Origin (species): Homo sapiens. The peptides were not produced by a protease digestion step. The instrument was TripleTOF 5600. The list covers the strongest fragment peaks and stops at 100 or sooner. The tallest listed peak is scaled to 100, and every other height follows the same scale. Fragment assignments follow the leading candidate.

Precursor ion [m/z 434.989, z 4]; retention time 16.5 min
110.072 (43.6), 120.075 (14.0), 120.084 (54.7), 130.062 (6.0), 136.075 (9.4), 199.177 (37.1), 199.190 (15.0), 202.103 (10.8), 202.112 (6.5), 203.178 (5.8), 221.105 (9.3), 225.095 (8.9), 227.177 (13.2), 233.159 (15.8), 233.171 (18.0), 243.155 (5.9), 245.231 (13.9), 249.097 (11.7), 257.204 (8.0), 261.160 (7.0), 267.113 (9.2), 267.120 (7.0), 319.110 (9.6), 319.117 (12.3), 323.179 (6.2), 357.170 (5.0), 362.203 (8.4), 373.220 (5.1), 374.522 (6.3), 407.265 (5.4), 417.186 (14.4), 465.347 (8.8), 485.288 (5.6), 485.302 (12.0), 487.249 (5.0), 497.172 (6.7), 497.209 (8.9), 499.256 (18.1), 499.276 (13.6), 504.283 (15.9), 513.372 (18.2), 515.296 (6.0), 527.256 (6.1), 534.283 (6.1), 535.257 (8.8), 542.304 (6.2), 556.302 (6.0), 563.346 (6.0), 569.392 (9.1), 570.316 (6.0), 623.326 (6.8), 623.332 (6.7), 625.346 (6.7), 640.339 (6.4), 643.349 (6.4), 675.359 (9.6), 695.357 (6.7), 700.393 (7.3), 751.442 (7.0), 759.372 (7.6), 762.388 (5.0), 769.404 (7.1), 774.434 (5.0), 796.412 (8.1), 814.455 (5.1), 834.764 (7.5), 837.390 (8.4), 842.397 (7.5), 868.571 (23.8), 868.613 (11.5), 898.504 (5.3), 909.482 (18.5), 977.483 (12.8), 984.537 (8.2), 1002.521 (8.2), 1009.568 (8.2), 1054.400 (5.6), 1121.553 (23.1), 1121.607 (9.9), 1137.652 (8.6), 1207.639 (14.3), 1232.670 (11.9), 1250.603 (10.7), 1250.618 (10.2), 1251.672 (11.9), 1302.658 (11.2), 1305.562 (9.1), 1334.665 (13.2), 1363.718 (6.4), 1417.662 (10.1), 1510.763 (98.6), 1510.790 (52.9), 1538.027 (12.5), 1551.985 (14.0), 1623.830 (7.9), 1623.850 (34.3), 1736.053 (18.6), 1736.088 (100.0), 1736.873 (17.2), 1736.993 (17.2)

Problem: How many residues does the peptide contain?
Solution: 16 residues in total.

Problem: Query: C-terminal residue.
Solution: Serine, written S.

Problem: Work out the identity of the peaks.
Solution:
ion	m/z
immonium H	110.072
a2+	199.177
b2+	227.177
int HGK	323.179
y4+	362.203
y11+++	374.522
y5+	499.256
int FIEH	527.256
y6+	570.316
y10+	984.537
y11+	1121.553
y12+	1250.618
y13+	1363.718
y14+	1510.763
y15+	1623.850

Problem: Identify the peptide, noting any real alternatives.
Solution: LLFIEHSVEVAHGKAS
Confidence in the match: almost certain, 99%

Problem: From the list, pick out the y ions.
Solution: y4, y5, y6, y10, y11, y12, y13, y14 and y15.

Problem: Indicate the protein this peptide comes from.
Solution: Lysosomal-associated transmembrane protein 5 (LAPTM5, Q13571), residues 34 to 49.